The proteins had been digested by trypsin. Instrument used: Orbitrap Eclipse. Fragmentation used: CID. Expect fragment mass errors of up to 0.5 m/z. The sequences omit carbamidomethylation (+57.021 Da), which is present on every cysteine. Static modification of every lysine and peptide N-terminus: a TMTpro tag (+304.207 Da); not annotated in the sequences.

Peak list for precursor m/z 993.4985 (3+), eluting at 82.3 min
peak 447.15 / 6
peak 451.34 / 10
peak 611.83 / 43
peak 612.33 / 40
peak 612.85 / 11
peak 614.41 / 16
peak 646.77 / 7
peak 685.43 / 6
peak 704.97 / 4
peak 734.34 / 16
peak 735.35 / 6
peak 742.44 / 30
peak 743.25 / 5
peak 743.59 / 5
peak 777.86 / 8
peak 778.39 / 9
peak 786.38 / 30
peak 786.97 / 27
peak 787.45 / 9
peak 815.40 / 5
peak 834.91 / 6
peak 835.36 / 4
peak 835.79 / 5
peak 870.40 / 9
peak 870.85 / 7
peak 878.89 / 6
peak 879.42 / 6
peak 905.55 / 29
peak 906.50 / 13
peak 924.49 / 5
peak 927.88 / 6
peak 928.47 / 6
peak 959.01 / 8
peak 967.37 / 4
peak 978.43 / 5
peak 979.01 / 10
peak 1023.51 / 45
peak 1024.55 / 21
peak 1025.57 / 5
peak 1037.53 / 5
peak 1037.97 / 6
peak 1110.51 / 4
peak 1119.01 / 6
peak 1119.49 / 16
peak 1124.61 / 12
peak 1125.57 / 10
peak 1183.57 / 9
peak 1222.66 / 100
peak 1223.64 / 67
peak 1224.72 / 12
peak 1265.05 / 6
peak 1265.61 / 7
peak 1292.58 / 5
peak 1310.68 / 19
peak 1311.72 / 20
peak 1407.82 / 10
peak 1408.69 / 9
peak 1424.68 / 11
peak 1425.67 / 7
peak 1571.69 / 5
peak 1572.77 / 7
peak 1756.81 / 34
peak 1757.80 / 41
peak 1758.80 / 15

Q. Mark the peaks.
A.
m/z 451.34: y1
m/z 611.83: y8(2+)
m/z 614.41: y2
m/z 685.43: y3
m/z 742.44: y4
m/z 743.25: y4 13C
m/z 778.39: y11(2+)
m/z 786.38: b11(2+)
m/z 834.91: y12(2+)
m/z 870.40: b13-H2O(2+) or b13-NH3(2+)
m/z 878.89: b13(2+)
m/z 905.55: y5
m/z 924.49: b6
m/z 978.43: y14(2+)
m/z 1023.51: b7
m/z 1024.55: b7 13C
m/z 1037.97: b16(2+)
m/z 1119.49: b17(2+)
m/z 1124.61: b8
m/z 1125.57: y7
m/z 1222.66: y8
m/z 1223.64: y8 13C
m/z 1292.58: b9-H2O
m/z 1310.68: b9
m/z 1311.72: b9 13C
m/z 1407.82: y10
m/z 1408.69: y10 13C
m/z 1424.68: b10
m/z 1425.67: b10 13C
m/z 1571.69: b11
m/z 1756.81: b13
m/z 1757.80: b13 13C

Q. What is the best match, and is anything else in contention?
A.
1. STESNTVTWNFGQPGYYGAYK - 0.99

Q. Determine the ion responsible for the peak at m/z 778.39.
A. m/z 778.39, ion y11(2+), the last 11 residues (FGQPGYYGAYK), charge 2+.

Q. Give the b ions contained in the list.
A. b6, b7, b8, b9, b10, b11, b13, b16 and b17.

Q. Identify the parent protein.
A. Secreted protein (KY5_7565, A0A291QM91), residues 137 to 157.

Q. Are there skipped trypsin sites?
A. None.